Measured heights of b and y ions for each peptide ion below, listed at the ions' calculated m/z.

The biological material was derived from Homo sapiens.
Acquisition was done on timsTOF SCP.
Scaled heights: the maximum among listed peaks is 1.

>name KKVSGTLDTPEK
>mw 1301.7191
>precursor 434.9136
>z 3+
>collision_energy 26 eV
M/Z       abundance Ion
-----------------------------
373.21    0.743     y3
430.72    0.250     y8++
474.24    0.562     y9++
474.26    0.583     y4
589.28    0.431     y5
601.37    0.681     b6
714.45    1.000     b7
829.48    0.493     b8
860.44    0.736     y8

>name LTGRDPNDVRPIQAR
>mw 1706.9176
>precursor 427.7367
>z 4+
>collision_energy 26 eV
M/Z       abundance Ion
-----------------------------
370.73    0.228     y6++
374.21    0.139     y3
377.70    0.124     b7++
420.26    1.000     y7++
477.78    0.202     y8++
487.30    0.014     y4
534.80    0.169     y9++
543.29    0.113     b5
583.33    0.270     y10++
584.35    0.382     y5
640.34    0.014     b6
640.84    0.149     y11++
754.38    0.100     b7
839.52    0.042     y7

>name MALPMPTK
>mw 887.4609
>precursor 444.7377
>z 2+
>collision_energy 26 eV
M/Z       abundance Ion
-----------------------------
248.16    0.492     y2
345.21    0.778     y3
476.25    0.484     y4
573.31    1.000     y5
686.39    0.762     y6
757.43    0.659     y7

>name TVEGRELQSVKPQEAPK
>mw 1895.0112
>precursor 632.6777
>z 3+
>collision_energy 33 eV
M/Z       abundance Ion
-----------------------------
244.17    0.500     y2
315.20    0.546     y3
335.18    0.811     y6++
399.23    0.512     y7++
492.28    0.707     y9++
500.76    1.000     b9++
556.31    0.132     y10++
572.30    0.609     y5
612.85    0.546     y11++
669.36    0.799     y6
672.33    0.345     b6
726.89    0.356     b13++
783.93    0.581     y14++
785.42    0.316     b7
791.42    0.581     b14++
797.45    0.368     y7
826.93    0.431     b15++
848.45    0.448     y15++
896.52    0.328     y8
913.47    0.379     b8
983.55    0.351     y9
1000.51   0.419     b9
1099.57   0.374     b10

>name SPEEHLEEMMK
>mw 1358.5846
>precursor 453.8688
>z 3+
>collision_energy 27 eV
M/Z       abundance Ion
-----------------------------
409.19    0.640     y3
459.21    0.387     y7++
523.74    0.827     y8++
538.24    0.560     y4
588.26    0.713     y9++
636.78    1.000     y10++
667.28    0.626     y5
693.32    0.606     b6
780.36    0.480     y6
917.42    0.273     y7
951.41    0.260     b8
1175.51   0.413     y9

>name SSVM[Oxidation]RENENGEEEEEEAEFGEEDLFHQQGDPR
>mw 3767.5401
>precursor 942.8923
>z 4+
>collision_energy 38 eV
M/Z       abundance Ion
-----------------------------
272.17    0.474     y2
560.74    0.698     b10++
689.78    0.474     b12++
735.83    0.323     y12++
754.30    1.000     b13++
837.88    0.422     y14++
883.34    0.443     b15++
902.40    0.443     y15++
937.92    0.146     y16++
947.87    0.375     b16++
983.38    0.844     b17++
1131.48   0.588     y19++

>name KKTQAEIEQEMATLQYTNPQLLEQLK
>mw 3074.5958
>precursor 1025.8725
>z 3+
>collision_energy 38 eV
M/Z       abundance Ion
-----------------------------
388.26    0.906     y3
686.38    0.792     b6
744.87    1.000     b13++
968.58    0.594     y8
997.50    0.469     b17++
1082.62   0.823     y9
1183.67   0.354     y10

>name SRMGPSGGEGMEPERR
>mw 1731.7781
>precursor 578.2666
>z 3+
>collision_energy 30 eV
M/Z       abundance Ion
-----------------------------
244.14    0.438     b2
279.16    0.459     y4++
365.67    0.582     b8++
430.19    0.726     b9++
437.71    0.801     y7++
458.70    0.747     b10++
530.75    0.329     y9++
557.32    0.431     y4
616.29    0.609     b6
651.30    1.000     y12++
679.81    0.767     y13++
730.33    0.301     b8
745.33    0.589     y14++
779.84    0.582     b15++
859.37    0.301     b9
916.39    0.575     b10
1003.46   0.527     y8
1047.43   0.445     b11
1176.48   0.226     b12

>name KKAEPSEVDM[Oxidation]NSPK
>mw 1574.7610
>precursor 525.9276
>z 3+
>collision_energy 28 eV
M/Z       abundance Ion
-----------------------------
257.20    0.327     b2
277.67    0.579     b5++
321.18    0.688     b6++
328.23    0.327     b3
331.20    0.584     y3
354.16    0.450     y6++
385.71    0.668     b7++
403.69    0.574     y7++
445.24    0.555     y4
457.28    0.441     b4
492.75    0.733     b9++
560.25    0.772     y10++
592.28    0.277     y5
641.36    1.000     b6
707.30    0.822     y6
724.34    0.416     y13++
770.40    0.569     b7
806.37    0.703     y7
869.47    0.460     b8
935.41    0.327     y8
984.50    0.282     b9
1022.45   0.302     y9